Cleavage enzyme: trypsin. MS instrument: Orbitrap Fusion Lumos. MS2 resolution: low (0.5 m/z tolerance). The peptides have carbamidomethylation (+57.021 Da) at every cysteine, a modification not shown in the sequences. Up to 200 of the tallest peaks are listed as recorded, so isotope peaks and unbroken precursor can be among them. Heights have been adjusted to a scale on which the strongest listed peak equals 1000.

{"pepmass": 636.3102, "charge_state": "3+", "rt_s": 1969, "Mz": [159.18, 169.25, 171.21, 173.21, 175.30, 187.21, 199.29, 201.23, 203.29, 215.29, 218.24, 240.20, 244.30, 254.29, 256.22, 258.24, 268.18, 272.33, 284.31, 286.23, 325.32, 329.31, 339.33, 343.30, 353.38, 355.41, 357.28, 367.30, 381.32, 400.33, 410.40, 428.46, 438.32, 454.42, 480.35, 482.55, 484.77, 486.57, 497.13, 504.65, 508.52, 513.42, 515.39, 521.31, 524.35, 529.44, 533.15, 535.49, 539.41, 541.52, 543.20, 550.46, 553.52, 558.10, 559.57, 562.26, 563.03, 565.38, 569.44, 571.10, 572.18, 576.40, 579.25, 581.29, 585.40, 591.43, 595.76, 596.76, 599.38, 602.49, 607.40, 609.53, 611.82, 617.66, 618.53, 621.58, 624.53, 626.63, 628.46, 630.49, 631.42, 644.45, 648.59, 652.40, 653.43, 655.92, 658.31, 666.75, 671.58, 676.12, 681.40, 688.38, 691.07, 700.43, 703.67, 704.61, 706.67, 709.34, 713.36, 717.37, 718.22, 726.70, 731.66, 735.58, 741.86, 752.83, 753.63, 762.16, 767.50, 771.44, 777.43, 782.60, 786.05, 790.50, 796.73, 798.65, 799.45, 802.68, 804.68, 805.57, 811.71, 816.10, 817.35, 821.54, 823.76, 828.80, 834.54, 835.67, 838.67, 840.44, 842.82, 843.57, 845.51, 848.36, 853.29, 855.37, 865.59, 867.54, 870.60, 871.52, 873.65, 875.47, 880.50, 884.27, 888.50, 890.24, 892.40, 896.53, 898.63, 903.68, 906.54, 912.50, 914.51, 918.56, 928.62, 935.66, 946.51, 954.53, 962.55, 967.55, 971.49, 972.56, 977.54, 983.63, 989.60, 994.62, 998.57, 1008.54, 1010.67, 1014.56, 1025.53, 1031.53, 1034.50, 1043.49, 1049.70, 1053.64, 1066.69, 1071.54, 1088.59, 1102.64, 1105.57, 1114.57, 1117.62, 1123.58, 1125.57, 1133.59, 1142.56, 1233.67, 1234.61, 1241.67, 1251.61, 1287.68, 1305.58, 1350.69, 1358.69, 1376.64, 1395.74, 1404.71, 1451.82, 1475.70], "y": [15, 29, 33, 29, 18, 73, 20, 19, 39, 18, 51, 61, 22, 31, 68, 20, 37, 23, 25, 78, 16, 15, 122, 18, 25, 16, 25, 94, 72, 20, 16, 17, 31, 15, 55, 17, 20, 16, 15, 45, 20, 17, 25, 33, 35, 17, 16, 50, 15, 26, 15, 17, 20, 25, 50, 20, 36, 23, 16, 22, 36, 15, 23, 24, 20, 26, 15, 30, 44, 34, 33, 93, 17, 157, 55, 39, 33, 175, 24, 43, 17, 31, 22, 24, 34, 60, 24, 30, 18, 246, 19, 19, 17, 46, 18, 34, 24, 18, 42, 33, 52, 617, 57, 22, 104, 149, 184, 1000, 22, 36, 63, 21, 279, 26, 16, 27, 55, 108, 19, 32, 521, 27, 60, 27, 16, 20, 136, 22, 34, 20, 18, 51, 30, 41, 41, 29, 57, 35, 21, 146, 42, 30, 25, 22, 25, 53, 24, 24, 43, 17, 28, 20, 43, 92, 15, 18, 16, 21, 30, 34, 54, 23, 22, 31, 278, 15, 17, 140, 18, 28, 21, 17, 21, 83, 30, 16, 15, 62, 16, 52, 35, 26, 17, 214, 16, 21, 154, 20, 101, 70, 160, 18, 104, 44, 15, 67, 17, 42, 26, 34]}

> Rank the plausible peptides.
#1 EGVVATVQDHFDEVYAK [0.99]

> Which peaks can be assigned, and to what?
y13++ (762.16), y12++ (726.70), y14++ (811.71), y11++ (676.12), y9+ (1123.58), y10++ (626.63), y10+ (1251.61), y13-H2O++ (752.83), y7+ (871.52), y8+ (1008.54), y14-H2O++ (802.68), y10-NH3+ (1234.61), b4-H2O+ (367.30), y5+ (609.53), b3+ (286.23), b2+ (187.21), y3+ (381.32), y4+ (480.35), y2+ (218.24), y11+ (1350.69), b3-H2O+ (268.18), b5-H2O+ (438.32), y12+ (1451.82)

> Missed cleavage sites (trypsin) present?
The peptide contains none.

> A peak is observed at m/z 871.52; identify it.
m/z 871.52 represents y7+, namely the last 7 residues (FDEVYAK), charge 1+.

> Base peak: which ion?
Peak at m/z 762.16, assigned y13++: the last 13 residues (ATVQDHFDEVYAK), charge 2+.